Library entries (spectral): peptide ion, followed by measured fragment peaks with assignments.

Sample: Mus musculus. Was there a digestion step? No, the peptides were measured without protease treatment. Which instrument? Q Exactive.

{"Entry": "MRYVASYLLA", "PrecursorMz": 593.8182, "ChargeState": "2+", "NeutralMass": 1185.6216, "mz": [104.0530, 110.0713, 120.0809, 129.1022, 136.0754, 199.1801, 203.1386, 223.1068, 227.1748, 235.1432, 249.1595, 251.1020, 263.1389, 271.1215, 277.1545, 285.0094, 299.0616, 355.0686, 522.2863, 550.2817, 621.3159, 680.3550, 690.3372, 708.3481, 739.3586, 776.4133, 782.3622, 821.4301, 825.3988, 841.4023, 843.4169, 853.4001, 870.4308, 871.4115, 939.4740, 940.4916, 956.4990, 984.4951, 1069.5797, 1097.5781], "abundance": [1, 2, 3, 5, 22, 4, 26, 1, 3, 1, 1, 1, 1, 1, 1, 2, 1, 7, 2, 2, 4, 1, 10, 16, 1, 1, 3, 1, 7, 3, 30, 7, 1, 91, 2, 1, 51, 100, 2, 1], "label": ["imm M", "", "", "", "imm Y", "internal LL-28", "y2", "internal SY-28", "internal LL", "internal YV-28", "internal YL-28", "internal SY", "internal YV", "b2-17", "internal YL", "", "", "", "a4", "b4", "b5", "a6", "b6-18", "b6", "", "", "", "", "", "", "a7", "b7-18", "", "b7", "", "", "a8", "b8", "a9", "b9"]}
Reliability: secure

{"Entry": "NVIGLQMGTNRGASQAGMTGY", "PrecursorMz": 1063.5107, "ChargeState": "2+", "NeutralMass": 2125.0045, "mz": [120.0809, 129.1020, 136.0755, 182.0807, 186.1232, 204.0858, 214.1182, 290.1161, 327.2018, 340.1489, 384.2231, 452.2846, 469.3134, 497.3065, 510.2009, 557.2329, 599.2471, 602.2485, 659.2711, 756.3983, 814.3413, 822.3340, 941.4050, 1012.4521, 1176.5063, 1304.5461, 1312.6807, 1313.6002, 1370.6001, 1399.6946, 1467.6095, 1501.6449, 1524.6256, 1527.7424, 1598.8103, 1599.7811, 1629.7021, 1638.7957, 1799.8242, 1800.8027], "abundance": [11, 18, 22, 21, 85, 12, 100, 16, 36, 33, 48, 10, 9, 14, 12, 12, 22, 23, 30, 12, 12, 15, 10, 21, 16, 12, 24, 22, 81, 10, 11, 74, 10, 17, 22, 17, 49, 11, 29, 34], "label": ["", "", "imm Y", "y1", "a2", "", "b2", "internal MGT", "b3", "y3", "b4", "", "a5", "b5", "y5-18", "", "y6", "", "", "b7", "y8", "", "", "", "", "", "b13", "y13", "y14", "b14", "", "y15", "", "b15", "b16", "", "y16", "b17-17", "y18", ""]}
Reliability: secure

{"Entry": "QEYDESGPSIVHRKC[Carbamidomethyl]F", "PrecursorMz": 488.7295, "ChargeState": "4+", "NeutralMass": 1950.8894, "mz": [102.0553, 110.0714, 120.0806, 127.0864, 129.1019, 136.0752, 155.0813, 173.1280, 183.1487, 185.0913, 201.1226, 211.1433, 241.0811, 258.1078, 279.0967, 421.7446, 422.9089, 518.1879, 519.1749, 536.1971, 585.3330, 610.3071, 633.8599, 647.2272, 665.2376, 716.2441, 734.2538, 747.3677, 846.4389, 959.5220, 996.5388, 1046.5514, 1053.5569, 1056.5593, 1143.6052, 1200.6250, 1269.6399, 1287.6556, 1463.8132, 1515.8433], "abundance": [12, 8, 11, 4, 24, 26, 5, 20, 6, 4, 6, 4, 4, 4, 6, 6, 28, 10, 5, 8, 11, 5, 31, 4, 6, 7, 10, 19, 23, 13, 7, 40, 5, 22, 100, 47, 4, 22, 4, 5], "label": ["imm E", "imm H", "imm F", "internal GP-28", "", "imm Y", "internal GP", "internal SI-28", "", "internal PS", "internal SI", "", "b2-17", "b2", "internal YD", "", "", "b4-18", "b4-17", "b4", "", "y4", "", "b5-18", "b5", "", "b6-18", "y5", "y6", "y7", "", "y8", "", "", "y9", "y10", "y11-18", "y11", "", ""]}
Reliability: secure